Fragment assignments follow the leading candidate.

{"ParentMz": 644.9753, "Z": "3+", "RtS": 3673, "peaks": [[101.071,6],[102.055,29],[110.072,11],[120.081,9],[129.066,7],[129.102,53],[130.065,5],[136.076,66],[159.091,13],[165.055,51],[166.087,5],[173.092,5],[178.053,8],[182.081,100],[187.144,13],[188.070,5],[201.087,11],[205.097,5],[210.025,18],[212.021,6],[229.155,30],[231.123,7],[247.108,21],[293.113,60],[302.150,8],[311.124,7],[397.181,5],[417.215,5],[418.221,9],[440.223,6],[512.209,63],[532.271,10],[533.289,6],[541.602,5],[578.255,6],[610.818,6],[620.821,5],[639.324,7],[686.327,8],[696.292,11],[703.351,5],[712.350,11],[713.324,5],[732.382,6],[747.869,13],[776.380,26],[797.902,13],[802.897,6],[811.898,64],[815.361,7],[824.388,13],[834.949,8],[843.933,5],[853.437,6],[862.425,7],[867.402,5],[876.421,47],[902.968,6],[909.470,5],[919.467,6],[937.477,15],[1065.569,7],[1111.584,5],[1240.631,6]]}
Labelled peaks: 182.08 (y1 +Y), 311.12 (y2 +E), 397.18 (b3 +[Gln->pyro-Glu]-QER), 512.21 (b4 +D), 696.29 (b6 +PS), 824.39 (b7 +K), 937.48 (b8 +I), 1065.57 (b9 +K), 533.29 (b9 2+), 712.35 (b12 2+ +WGD), 747.87 (b13 2+ +A), 776.38 (b14 2+ +G), 811.90 (b15 2+ +A), 876.42 (b16 2+ +E), 293.11 (y2-H2O), 919.47 (b8-H2O), 703.35 (b12-H2O 2+), 802.90 (b15-H2O 2+), 129.07 (internal AG), 173.09 (internal AE-CO), 201.09 (internal AE), 101.07 (immonium Q), 102.06 (immonium E), 136.08 (immonium Y), 159.09 (immonium W)
Interpretation: [Gln->pyro-Glu]-QERDPSKIKWGDAGAEY
Probability: 0.99
Chemical formula: C85H125N23O29 | Mass error: +1.4 ppm | Intensity explained: 60% | Bond coverage: 11 of 16 | Source protein: Glyceraldehyde-3-phosphate dehydrogenase (GAPDH, P04406) | Location: 78-94 | Observed mass: 1931.904 Da

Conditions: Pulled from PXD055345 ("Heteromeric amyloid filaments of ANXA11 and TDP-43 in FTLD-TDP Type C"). This one is from Homo sapiens. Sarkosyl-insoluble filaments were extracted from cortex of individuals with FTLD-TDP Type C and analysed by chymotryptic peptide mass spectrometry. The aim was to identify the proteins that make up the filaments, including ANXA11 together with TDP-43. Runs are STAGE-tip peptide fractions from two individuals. Proteins were proteolysed with chymotrypsin. For these measurements the instrument was Q Exactive Plus and fragmentation was done by HCD.